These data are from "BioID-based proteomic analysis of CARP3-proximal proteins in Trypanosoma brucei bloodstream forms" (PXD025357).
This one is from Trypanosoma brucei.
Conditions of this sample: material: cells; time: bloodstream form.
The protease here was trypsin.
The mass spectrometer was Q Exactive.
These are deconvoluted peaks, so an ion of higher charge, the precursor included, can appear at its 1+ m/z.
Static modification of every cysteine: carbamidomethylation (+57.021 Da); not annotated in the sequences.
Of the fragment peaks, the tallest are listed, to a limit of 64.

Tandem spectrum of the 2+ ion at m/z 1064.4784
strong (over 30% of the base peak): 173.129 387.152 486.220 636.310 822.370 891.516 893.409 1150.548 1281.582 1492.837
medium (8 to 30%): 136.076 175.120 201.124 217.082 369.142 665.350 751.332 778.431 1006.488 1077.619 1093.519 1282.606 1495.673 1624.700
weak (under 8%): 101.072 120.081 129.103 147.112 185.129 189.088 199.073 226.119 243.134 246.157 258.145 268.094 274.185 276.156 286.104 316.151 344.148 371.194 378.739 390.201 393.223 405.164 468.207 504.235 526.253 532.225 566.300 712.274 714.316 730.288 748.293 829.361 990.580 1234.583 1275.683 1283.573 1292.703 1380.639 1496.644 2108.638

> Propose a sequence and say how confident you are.
1) DTSTVEDVMGSLAADGGEFAR [near certain]

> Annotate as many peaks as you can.
120.081 imm(F), 173.129 internal TV-CO, 175.120 y1, 185.129 internal LA, 189.088 a2, 199.073 b2-H2O, 201.124 internal TV, 217.082 b2, 246.157 y2, 258.145 internal GSL, 286.104 b3-H2O, 371.194 internal LAAD, 387.152 b4-H2O, 393.223 y3, 405.164 b4, 486.220 b5-H2O, 504.235 b5, 636.310 y6, 730.288 b7-H2O, 748.293 b7, 751.332 y7, 822.370 y8, 829.361 b8-H2O, 893.409 y9, 1006.488 y10, 1093.519 y11, 1150.548 y12, 1281.582 y13, 1380.639 y14, 1495.673 y15, 1624.700 y16

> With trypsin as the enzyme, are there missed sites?
Zero.